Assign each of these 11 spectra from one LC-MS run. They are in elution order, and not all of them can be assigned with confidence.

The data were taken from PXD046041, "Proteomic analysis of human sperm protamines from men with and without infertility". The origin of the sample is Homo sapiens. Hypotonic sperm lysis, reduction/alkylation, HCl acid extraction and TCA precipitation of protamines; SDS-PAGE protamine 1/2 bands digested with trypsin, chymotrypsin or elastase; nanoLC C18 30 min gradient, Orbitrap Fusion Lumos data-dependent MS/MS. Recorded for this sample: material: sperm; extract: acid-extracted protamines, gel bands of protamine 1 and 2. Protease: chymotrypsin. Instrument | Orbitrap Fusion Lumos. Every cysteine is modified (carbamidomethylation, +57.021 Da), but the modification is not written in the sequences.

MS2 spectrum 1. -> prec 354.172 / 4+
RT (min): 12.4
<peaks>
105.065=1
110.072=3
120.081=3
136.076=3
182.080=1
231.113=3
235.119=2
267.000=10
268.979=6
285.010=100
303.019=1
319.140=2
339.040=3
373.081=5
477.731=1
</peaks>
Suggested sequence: SQFPHGQKGQHY (0.80)
What each peak is:
<peaks>
105.065=1 = ?
110.072=3 = immonium H
120.081=3 = immonium F
136.076=3 = immonium Y
182.080=1 = y1
231.113=3 = ?
235.119=2 = ?
267.000=10 = ?
268.979=6 = ?
285.010=100 = ?
303.019=1 = ?
319.140=2 = y2
339.040=3 = ?
373.081=5 = ?
477.731=1 = y8²⁺
</peaks>

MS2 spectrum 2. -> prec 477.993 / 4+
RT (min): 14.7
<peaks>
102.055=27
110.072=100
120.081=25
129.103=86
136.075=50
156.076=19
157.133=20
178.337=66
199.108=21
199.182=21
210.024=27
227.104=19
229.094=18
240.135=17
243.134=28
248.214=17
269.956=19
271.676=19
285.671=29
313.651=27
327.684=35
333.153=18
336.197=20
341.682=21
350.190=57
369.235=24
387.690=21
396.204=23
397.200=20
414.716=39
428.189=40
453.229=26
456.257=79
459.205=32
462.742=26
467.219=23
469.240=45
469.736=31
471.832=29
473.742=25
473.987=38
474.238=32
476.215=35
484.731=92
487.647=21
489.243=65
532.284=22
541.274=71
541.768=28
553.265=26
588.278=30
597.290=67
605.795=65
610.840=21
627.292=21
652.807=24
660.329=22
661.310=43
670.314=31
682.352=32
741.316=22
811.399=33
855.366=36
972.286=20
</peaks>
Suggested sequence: KRTSPEELLNDHAREN (0.99)
What each peak is:
<peaks>
102.055=27 = immonium E
110.072=100 = immonium H
120.081=25 = ?
129.103=86 = ?
136.075=50 = ?
156.076=19 = ?
157.133=20 = ?
178.337=66 = ?
199.108=21 = PE-CO internal
199.182=21 = ?
210.024=27 = ?
227.104=19 = PE internal
229.094=18 = ?
240.135=17 = ?
243.134=28 = EL internal
248.214=17 = ?
269.956=19 = ?
271.676=19 = ?
285.671=29 = b5²⁺
313.651=27 = y5²⁺
327.684=35 = ?
333.153=18 = ?
336.197=20 = ?
341.682=21 = b6-NH3²⁺
350.190=57 = b6²⁺
369.235=24 = ?
387.690=21 = ?
396.204=23 = ?
397.200=20 = ?
414.716=39 = b7²⁺
428.189=40 = y7²⁺
453.229=26 = ?
456.257=79 = b4-NH3
459.205=32 = ?
462.742=26 = b8-NH3²⁺
467.219=23 = ?
469.240=45 = ?
469.736=31 = ?
471.832=29 = ?
473.742=25 = precursor-NH3⁴⁺
473.987=38 = ?
474.238=32 = b12³⁺
476.215=35 = y8-NH3²⁺
484.731=92 = y8²⁺
487.647=21 = ?
489.243=65 = y4
532.284=22 = ?
541.274=71 = y9²⁺
541.768=28 = ?
553.265=26 = ?
588.278=30 = ?
597.290=67 = y10-NH3²⁺
605.795=65 = y10²⁺
610.840=21 = ?
627.292=21 = ?
652.807=24 = ?
660.329=22 = ?
661.310=43 = y11-H2O²⁺
670.314=31 = y11²⁺
682.352=32 = b6-NH3
741.316=22 = y6
811.399=33 = b7-NH3
855.366=36 = y7
972.286=20 = ?
</peaks>

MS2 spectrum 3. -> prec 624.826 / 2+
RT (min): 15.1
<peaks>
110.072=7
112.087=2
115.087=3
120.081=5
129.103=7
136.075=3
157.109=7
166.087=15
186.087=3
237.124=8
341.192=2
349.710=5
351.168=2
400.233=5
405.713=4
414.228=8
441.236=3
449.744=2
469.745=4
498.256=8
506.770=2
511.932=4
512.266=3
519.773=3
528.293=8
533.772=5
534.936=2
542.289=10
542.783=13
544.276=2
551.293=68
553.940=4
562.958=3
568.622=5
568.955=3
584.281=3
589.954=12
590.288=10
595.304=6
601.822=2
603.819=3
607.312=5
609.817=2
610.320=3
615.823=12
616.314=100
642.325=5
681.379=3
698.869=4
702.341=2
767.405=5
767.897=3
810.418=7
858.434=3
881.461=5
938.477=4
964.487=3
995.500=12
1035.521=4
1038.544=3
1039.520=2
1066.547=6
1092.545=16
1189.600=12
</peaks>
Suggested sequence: RGAGSIREAGGAF (0.99)
What each peak is:
<peaks>
110.072=7 = ?
112.087=2 = immonium R-NH3
115.087=3 = ?
120.081=5 = immonium F
129.103=7 = ?
136.075=3 = ?
157.109=7 = ?
166.087=15 = y1
186.087=3 = GAG internal
237.124=8 = y2
341.192=2 = b7-NH3²⁺
349.710=5 = b7²⁺
351.168=2 = y4
400.233=5 = ?
405.713=4 = b8-NH3²⁺
414.228=8 = b8²⁺
441.236=3 = b9-NH3²⁺
449.744=2 = b9²⁺
469.745=4 = b10-NH3²⁺
498.256=8 = b11-NH3²⁺
506.770=2 = b11²⁺
511.932=4 = ?
512.266=3 = ?
519.773=3 = ?
528.293=8 = ?
533.772=5 = b12-NH3²⁺
534.936=2 = ?
542.289=10 = b12²⁺
542.783=13 = ?
544.276=2 = ?
551.293=68 = ?
553.940=4 = ?
562.958=3 = ?
568.622=5 = ?
568.955=3 = ?
584.281=3 = ?
589.954=12 = ?
590.288=10 = ?
595.304=6 = ?
601.822=2 = ?
603.819=3 = ?
607.312=5 = ?
609.817=2 = ?
610.320=3 = ?
615.823=12 = precursor-H2O²⁺
616.314=100 = precursor-NH3²⁺
642.325=5 = ?
681.379=3 = b7-NH3
698.869=4 = ?
702.341=2 = ?
767.405=5 = ?
767.897=3 = ?
810.418=7 = b8-NH3
858.434=3 = ?
881.461=5 = b9-NH3
938.477=4 = b10-NH3
964.487=3 = y10
995.500=12 = b11-NH3
1035.521=4 = y11
1038.544=3 = ?
1039.520=2 = ?
1066.547=6 = b12-NH3
1092.545=16 = y12
1189.600=12 = ?
</peaks>

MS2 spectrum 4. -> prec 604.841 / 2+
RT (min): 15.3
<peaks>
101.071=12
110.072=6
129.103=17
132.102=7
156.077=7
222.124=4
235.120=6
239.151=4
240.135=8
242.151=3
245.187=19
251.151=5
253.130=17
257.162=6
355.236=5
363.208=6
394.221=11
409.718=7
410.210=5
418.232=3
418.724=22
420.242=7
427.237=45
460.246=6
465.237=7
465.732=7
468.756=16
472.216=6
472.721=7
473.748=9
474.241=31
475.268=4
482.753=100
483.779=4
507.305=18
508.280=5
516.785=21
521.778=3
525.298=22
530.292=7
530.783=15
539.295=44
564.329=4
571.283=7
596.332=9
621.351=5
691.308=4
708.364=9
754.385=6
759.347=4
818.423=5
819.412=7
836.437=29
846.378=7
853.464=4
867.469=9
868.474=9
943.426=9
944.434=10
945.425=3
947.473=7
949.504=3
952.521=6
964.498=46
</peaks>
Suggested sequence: KQHLGGSQQLL (0.99)
What each peak is:
<peaks>
101.071=12 = immonium Q
110.072=6 = immonium H
129.103=17 = ?
132.102=7 = y1
156.077=7 = ?
222.124=4 = ?
235.120=6 = ?
239.151=4 = b2-H2O
240.135=8 = b2-NH3
242.151=3 = QL internal
245.187=19 = y2
251.151=5 = HL internal
253.130=17 = ?
257.162=6 = b2
355.236=5 = y3-H2O
363.208=6 = ?
394.221=11 = b3
409.718=7 = b8-H2O²⁺
410.210=5 = b8-NH3²⁺
418.232=3 = ?
418.724=22 = b8²⁺
420.242=7 = ?
427.237=45 = ?
460.246=6 = ?
465.237=7 = ?
465.732=7 = ?
468.756=16 = ?
472.216=6 = ?
472.721=7 = ?
473.748=9 = b9-H2O²⁺
474.241=31 = b9-NH3²⁺
475.268=4 = ?
482.753=100 = b9²⁺
483.779=4 = ?
507.305=18 = b4
508.280=5 = ?
516.785=21 = ?
521.778=3 = ?
525.298=22 = ?
530.292=7 = b10-H2O²⁺
530.783=15 = b10-NH3²⁺
539.295=44 = b10²⁺
564.329=4 = b5
571.283=7 = ?
596.332=9 = precursor-NH3²⁺
621.351=5 = b6
691.308=4 = ?
708.364=9 = ?
754.385=6 = ?
759.347=4 = ?
818.423=5 = b8-H2O
819.412=7 = b8-NH3
836.437=29 = b8
846.378=7 = ?
853.464=4 = ?
867.469=9 = ?
868.474=9 = ?
943.426=9 = ?
944.434=10 = ?
945.425=3 = ?
947.473=7 = b9-NH3
949.504=3 = ?
952.521=6 = y9
964.498=46 = b9
</peaks>

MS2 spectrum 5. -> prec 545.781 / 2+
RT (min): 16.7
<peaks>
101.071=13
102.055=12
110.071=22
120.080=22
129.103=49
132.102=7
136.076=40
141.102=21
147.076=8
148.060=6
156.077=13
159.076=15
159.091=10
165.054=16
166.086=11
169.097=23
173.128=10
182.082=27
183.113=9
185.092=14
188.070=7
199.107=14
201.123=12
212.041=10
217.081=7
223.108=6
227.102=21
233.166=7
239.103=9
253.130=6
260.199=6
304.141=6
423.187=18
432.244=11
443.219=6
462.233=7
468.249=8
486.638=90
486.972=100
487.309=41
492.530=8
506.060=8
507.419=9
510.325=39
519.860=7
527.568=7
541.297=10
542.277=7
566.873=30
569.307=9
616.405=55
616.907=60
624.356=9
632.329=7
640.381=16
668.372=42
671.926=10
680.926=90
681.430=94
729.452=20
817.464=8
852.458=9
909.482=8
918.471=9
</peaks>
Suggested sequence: RPVDTVPSGY (0.85)
What each peak is:
<peaks>
101.071=13 = ?
102.055=12 = ?
110.071=22 = ?
120.080=22 = ?
129.103=49 = ?
132.102=7 = ?
136.076=40 = immonium Y
141.102=21 = ?
147.076=8 = ?
148.060=6 = ?
156.077=13 = ?
159.076=15 = ?
159.091=10 = ?
165.054=16 = ?
166.086=11 = ?
169.097=23 = ?
173.128=10 = ?
182.082=27 = y1
183.113=9 = ?
185.092=14 = ?
188.070=7 = ?
199.107=14 = ?
201.123=12 = ?
212.041=10 = ?
217.081=7 = ?
223.108=6 = ?
227.102=21 = ?
233.166=7 = ?
239.103=9 = y2
253.130=6 = ?
260.199=6 = ?
304.141=6 = ?
423.187=18 = y4
432.244=11 = ?
443.219=6 = ?
462.233=7 = ?
468.249=8 = ?
486.638=90 = ?
486.972=100 = ?
487.309=41 = ?
492.530=8 = ?
506.060=8 = ?
507.419=9 = ?
510.325=39 = ?
519.860=7 = ?
527.568=7 = ?
541.297=10 = ?
542.277=7 = ?
566.873=30 = ?
569.307=9 = b5
616.405=55 = ?
616.907=60 = ?
624.356=9 = ?
632.329=7 = ?
640.381=16 = a6
668.372=42 = b6
671.926=10 = ?
680.926=90 = ?
681.430=94 = ?
729.452=20 = ?
817.464=8 = ?
852.458=9 = b8
909.482=8 = b9
918.471=9 = ?
</peaks>

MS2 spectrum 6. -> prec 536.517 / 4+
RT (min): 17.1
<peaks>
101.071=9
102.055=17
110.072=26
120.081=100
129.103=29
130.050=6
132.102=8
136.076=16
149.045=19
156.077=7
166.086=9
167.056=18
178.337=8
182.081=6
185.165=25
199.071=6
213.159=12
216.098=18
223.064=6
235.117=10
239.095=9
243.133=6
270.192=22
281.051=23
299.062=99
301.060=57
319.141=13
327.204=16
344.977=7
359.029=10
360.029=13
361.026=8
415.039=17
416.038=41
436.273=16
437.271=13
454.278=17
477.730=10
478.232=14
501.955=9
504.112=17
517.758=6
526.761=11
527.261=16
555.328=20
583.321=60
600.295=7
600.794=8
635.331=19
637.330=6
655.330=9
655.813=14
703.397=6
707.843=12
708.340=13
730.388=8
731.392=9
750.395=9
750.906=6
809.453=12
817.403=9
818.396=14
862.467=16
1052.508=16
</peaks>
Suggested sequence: RLPSEFSQFPHGQKGQHY (0.90)
What each peak is:
<peaks>
101.071=9 = immonium Q
102.055=17 = immonium E
110.072=26 = immonium H
120.081=100 = immonium F
129.103=29 = ?
130.050=6 = ?
132.102=8 = ?
136.076=16 = immonium Y
149.045=19 = ?
156.077=7 = ?
166.086=9 = ?
167.056=18 = ?
178.337=8 = ?
182.081=6 = y1
185.165=25 = ?
199.071=6 = ?
213.159=12 = ?
216.098=18 = ?
223.064=6 = ?
235.117=10 = ?
239.095=9 = ?
243.133=6 = ?
270.192=22 = b2
281.051=23 = ?
299.062=99 = ?
301.060=57 = ?
319.141=13 = y2
327.204=16 = ?
344.977=7 = ?
359.029=10 = ?
360.029=13 = ?
361.026=8 = ?
415.039=17 = ?
416.038=41 = ?
436.273=16 = ?
437.271=13 = ?
454.278=17 = b4
477.730=10 = y8²⁺
478.232=14 = ?
501.955=9 = ?
504.112=17 = ?
517.758=6 = ?
526.761=11 = ?
527.261=16 = ?
555.328=20 = a5
583.321=60 = b5
600.295=7 = ?
600.794=8 = ?
635.331=19 = ?
637.330=6 = ?
655.330=9 = ?
655.813=14 = ?
703.397=6 = ?
707.843=12 = ?
708.340=13 = ?
730.388=8 = b6
731.392=9 = ?
750.395=9 = ?
750.906=6 = ?
809.453=12 = ?
817.403=9 = y7
818.396=14 = ?
862.467=16 = ?
1052.508=16 = ?
</peaks>

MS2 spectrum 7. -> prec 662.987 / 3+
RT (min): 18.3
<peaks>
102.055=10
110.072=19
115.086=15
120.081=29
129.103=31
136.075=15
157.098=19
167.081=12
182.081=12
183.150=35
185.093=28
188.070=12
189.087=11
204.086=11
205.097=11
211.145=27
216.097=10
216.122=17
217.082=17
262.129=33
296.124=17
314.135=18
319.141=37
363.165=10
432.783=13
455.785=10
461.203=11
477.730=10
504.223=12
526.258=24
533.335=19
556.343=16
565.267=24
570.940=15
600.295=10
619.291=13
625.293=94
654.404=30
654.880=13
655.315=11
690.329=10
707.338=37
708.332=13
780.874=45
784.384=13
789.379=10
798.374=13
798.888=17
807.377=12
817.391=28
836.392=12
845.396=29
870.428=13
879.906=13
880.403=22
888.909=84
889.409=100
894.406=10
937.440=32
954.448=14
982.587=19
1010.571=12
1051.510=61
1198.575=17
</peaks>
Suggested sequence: LPSEFSQFPHGQKGQHY (0.99)
What each peak is:
<peaks>
102.055=10 = immonium E
110.072=19 = immonium H
115.086=15 = ?
120.081=29 = immonium F
129.103=31 = ?
136.075=15 = immonium Y
157.098=19 = PS-CO internal
167.081=12 = PS-H2O internal
182.081=12 = y1
183.150=35 = a2
185.093=28 = PS internal
188.070=12 = ?
189.087=11 = SE-CO internal
204.086=11 = ?
205.097=11 = ?
211.145=27 = b2
216.097=10 = SQ internal
216.122=17 = ?
217.082=17 = SE internal
262.129=33 = ?
296.124=17 = PSE-H2O internal
314.135=18 = PSE internal
319.141=37 = y2
363.165=10 = FSQ internal
432.783=13 = ?
455.785=10 = ?
461.203=11 = PSEF internal
477.730=10 = y8²⁺
504.223=12 = y4
526.258=24 = y9²⁺
533.335=19 = ?
556.343=16 = ?
565.267=24 = ?
570.940=15 = ?
600.295=10 = ?
619.291=13 = ?
625.293=94 = y16³⁺
654.404=30 = ?
654.880=13 = ?
655.315=11 = y11-NH3²⁺
690.329=10 = ?
707.338=37 = y12²⁺
708.332=13 = ?
780.874=45 = y13²⁺
784.384=13 = ?
789.379=10 = b7
798.374=13 = ?
798.888=17 = ?
807.377=12 = ?
817.391=28 = y7
836.392=12 = y14-H2O²⁺
845.396=29 = y14²⁺
870.428=13 = ?
879.906=13 = y15-H2O²⁺
880.403=22 = y15-NH3²⁺
888.909=84 = y15²⁺
889.409=100 = y15²⁺ iso1
894.406=10 = ?
937.440=32 = y16²⁺
954.448=14 = y8
982.587=19 = ?
1010.571=12 = ?
1051.510=61 = y9
1198.575=17 = y10
</peaks>

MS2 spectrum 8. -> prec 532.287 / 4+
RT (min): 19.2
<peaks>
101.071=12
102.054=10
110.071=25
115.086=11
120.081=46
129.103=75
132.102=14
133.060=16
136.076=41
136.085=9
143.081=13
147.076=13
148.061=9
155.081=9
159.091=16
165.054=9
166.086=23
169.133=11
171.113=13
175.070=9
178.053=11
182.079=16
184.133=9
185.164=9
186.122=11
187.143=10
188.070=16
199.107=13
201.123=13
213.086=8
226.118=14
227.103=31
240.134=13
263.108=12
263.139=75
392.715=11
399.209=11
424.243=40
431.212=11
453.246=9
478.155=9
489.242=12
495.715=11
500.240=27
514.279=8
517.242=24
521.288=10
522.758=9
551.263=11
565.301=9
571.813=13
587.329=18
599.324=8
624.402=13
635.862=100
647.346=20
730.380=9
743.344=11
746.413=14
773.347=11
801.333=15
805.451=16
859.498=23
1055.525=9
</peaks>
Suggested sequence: AAAM(ox)GVPEIPGEKLVTERNK (0.90)
What each peak is:
<peaks>
101.071=12 = ?
102.054=10 = immonium E
110.071=25 = ?
115.086=11 = a2
120.081=46 = ?
129.103=75 = y1-H2O
132.102=14 = ?
133.060=16 = ?
136.076=41 = ?
136.085=9 = ?
143.081=13 = b2
147.076=13 = ?
148.061=9 = ?
155.081=9 = ?
159.091=16 = ?
165.054=9 = ?
166.086=23 = ?
169.133=11 = ?
171.113=13 = ?
175.070=9 = ?
178.053=11 = ?
182.079=16 = ?
184.133=9 = ?
185.164=9 = ?
186.122=11 = a3
187.143=10 = ?
188.070=16 = ?
199.107=13 = ?
201.123=13 = ?
213.086=8 = ?
226.118=14 = ?
227.103=31 = ?
240.134=13 = ?
263.108=12 = ?
263.139=75 = ?
392.715=11 = ?
399.209=11 = ?
424.243=40 = y11³⁺
431.212=11 = ?
453.246=9 = b6-CH4SO
478.155=9 = ?
489.242=12 = ?
495.715=11 = ?
500.240=27 = ?
514.279=8 = ?
517.242=24 = b6
521.288=10 = ?
522.758=9 = ?
551.263=11 = ?
565.301=9 = ?
571.813=13 = ?
587.329=18 = y10²⁺
599.324=8 = ?
624.402=13 = ?
635.862=100 = y11²⁺
647.346=20 = y5
730.380=9 = ?
743.344=11 = b8
746.413=14 = y6
773.347=11 = ?
801.333=15 = ?
805.451=16 = y14²⁺
859.498=23 = y7
1055.525=9 = ?
</peaks>

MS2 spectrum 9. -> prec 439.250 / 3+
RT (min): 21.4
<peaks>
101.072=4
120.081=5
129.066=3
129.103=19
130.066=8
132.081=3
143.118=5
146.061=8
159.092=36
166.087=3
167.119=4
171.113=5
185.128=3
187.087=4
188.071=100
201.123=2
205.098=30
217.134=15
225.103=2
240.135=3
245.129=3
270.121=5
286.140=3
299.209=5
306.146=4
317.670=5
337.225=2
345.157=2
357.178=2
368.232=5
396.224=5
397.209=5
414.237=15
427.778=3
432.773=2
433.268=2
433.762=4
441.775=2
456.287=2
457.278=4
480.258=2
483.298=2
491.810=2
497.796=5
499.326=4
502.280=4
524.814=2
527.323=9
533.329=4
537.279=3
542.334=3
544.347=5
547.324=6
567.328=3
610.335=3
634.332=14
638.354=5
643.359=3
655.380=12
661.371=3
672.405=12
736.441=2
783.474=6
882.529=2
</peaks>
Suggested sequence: KGLDIQKVAGTW (0.99)
What each peak is:
<peaks>
101.072=4 = immonium Q
120.081=5 = ?
129.066=3 = ?
129.103=19 = ?
130.066=8 = ?
132.081=3 = ?
143.118=5 = ?
146.061=8 = ?
159.092=36 = immonium W
166.087=3 = ?
167.119=4 = ?
171.113=5 = ?
185.128=3 = ?
187.087=4 = y1-H2O
188.071=100 = ?
201.123=2 = ?
205.098=30 = y1
217.134=15 = ?
225.103=2 = ?
240.135=3 = ?
245.129=3 = ?
270.121=5 = ?
286.140=3 = GLD internal
299.209=5 = b3
306.146=4 = y2
317.670=5 = ?
337.225=2 = ?
345.157=2 = y3-H2O
357.178=2 = DIQ internal
368.232=5 = ?
396.224=5 = b4-H2O
397.209=5 = b4-NH3
414.237=15 = b4
427.778=3 = ?
432.773=2 = b8-H2O²⁺
433.268=2 = ?
433.762=4 = ?
441.775=2 = b8²⁺
456.287=2 = ?
457.278=4 = ?
480.258=2 = ?
483.298=2 = ?
491.810=2 = ?
497.796=5 = ?
499.326=4 = a5
502.280=4 = ?
524.814=2 = ?
527.323=9 = b5
533.329=4 = ?
537.279=3 = ?
542.334=3 = ?
544.347=5 = ?
547.324=6 = b11-H2O²⁺
567.328=3 = ?
610.335=3 = ?
634.332=14 = ?
638.354=5 = b6-NH3
643.359=3 = y6-H2O
655.380=12 = b6
661.371=3 = y6
672.405=12 = ?
736.441=2 = ?
783.474=6 = b7
882.529=2 = ?
</peaks>

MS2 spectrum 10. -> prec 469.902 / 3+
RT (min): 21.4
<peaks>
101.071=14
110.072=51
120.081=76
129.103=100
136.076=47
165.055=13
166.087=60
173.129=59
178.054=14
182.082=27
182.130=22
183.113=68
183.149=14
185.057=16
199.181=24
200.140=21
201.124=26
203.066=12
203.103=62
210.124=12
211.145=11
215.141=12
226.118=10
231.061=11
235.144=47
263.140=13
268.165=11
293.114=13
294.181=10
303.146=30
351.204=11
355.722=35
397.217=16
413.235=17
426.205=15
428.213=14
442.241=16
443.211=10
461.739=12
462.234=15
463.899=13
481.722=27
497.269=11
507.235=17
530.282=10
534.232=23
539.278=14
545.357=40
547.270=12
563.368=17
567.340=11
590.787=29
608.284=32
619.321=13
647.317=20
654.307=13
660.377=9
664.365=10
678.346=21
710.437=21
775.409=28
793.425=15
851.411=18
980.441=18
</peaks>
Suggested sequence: QVSLQ(deam)DKTGFHF (0.98)
What each peak is:
<peaks>
101.071=14 = a1
110.072=51 = immonium H
120.081=76 = immonium F
129.103=100 = ?
136.076=47 = ?
165.055=13 = ?
166.087=60 = y1
173.129=59 = ?
178.054=14 = ?
182.082=27 = ?
182.130=22 = ?
183.113=68 = ?
183.149=14 = ?
185.057=16 = ?
199.181=24 = ?
200.140=21 = a2
201.124=26 = ?
203.066=12 = ?
203.103=62 = ?
210.124=12 = b2-H2O
211.145=11 = ?
215.141=12 = ?
226.118=10 = ?
231.061=11 = ?
235.144=47 = ?
263.140=13 = ?
268.165=11 = ?
293.114=13 = ?
294.181=10 = ?
303.146=30 = y2
351.204=11 = ?
355.722=35 = ?
397.217=16 = ?
413.235=17 = ?
426.205=15 = y7²⁺
428.213=14 = ?
442.241=16 = ?
443.211=10 = ?
461.739=12 = ?
462.234=15 = ?
463.899=13 = precursor-H2O³⁺
481.722=27 = y8-H2O²⁺
497.269=11 = ?
507.235=17 = y4
530.282=10 = ?
534.232=23 = ?
539.278=14 = b5-H2O
545.357=40 = ?
547.270=12 = y9²⁺
563.368=17 = ?
567.340=11 = ?
590.787=29 = y10²⁺
608.284=32 = y5
619.321=13 = ?
647.317=20 = ?
654.307=13 = b6-H2O
660.377=9 = ?
664.365=10 = ?
678.346=21 = ?
710.437=21 = ?
775.409=28 = ?
793.425=15 = ?
851.411=18 = y7
980.441=18 = y8
</peaks>

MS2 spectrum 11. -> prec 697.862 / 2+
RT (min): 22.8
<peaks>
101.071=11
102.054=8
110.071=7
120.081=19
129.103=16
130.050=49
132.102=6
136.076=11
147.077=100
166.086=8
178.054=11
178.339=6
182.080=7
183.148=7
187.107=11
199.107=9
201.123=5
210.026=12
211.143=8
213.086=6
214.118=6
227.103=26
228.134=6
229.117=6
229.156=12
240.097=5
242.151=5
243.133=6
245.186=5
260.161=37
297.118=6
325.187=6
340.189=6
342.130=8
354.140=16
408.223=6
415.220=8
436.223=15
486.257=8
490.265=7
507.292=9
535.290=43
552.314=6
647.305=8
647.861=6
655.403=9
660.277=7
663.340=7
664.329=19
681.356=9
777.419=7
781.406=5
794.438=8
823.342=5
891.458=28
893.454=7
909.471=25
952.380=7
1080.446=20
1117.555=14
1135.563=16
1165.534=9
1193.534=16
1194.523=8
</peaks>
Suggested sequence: QPLNVEIDPEIQ (0.99)
What each peak is:
<peaks>
101.071=11 = a1
102.054=8 = immonium E
110.071=7 = ?
120.081=19 = ?
129.103=16 = ?
130.050=49 = y1-NH3
132.102=6 = ?
136.076=11 = ?
147.077=100 = y1
166.086=8 = ?
178.054=11 = ?
178.339=6 = ?
182.080=7 = ?
183.148=7 = PL-CO internal
187.107=11 = ?
199.107=9 = PE-CO internal
201.123=5 = VE-CO internal
210.026=12 = ?
211.143=8 = PL internal
213.086=6 = DP internal
214.118=6 = NV internal
227.103=26 = PE internal
228.134=6 = LN internal
229.117=6 = VE internal
229.156=12 = ?
240.097=5 = ?
242.151=5 = y2-H2O
243.133=6 = y2-NH3
245.186=5 = ?
260.161=37 = y2
297.118=6 = ?
325.187=6 = PLN internal
340.189=6 = PEI internal
342.130=8 = DPE internal
354.140=16 = ?
408.223=6 = ?
415.220=8 = ?
436.223=15 = b4-NH3
486.257=8 = y4
490.265=7 = ?
507.292=9 = ?
535.290=43 = b5-NH3
552.314=6 = b5
647.305=8 = ?
647.861=6 = ?
655.403=9 = ?
660.277=7 = ?
663.340=7 = b6-H2O
664.329=19 = b6-NH3
681.356=9 = b6
777.419=7 = b7-NH3
781.406=5 = ?
794.438=8 = b7
823.342=5 = ?
891.458=28 = b8-H2O
893.454=7 = ?
909.471=25 = b8
952.380=7 = ?
1080.446=20 = ?
1117.555=14 = b10-H2O
1135.563=16 = b10
1165.534=9 = ?
1193.534=16 = ?
1194.523=8 = ?
</peaks>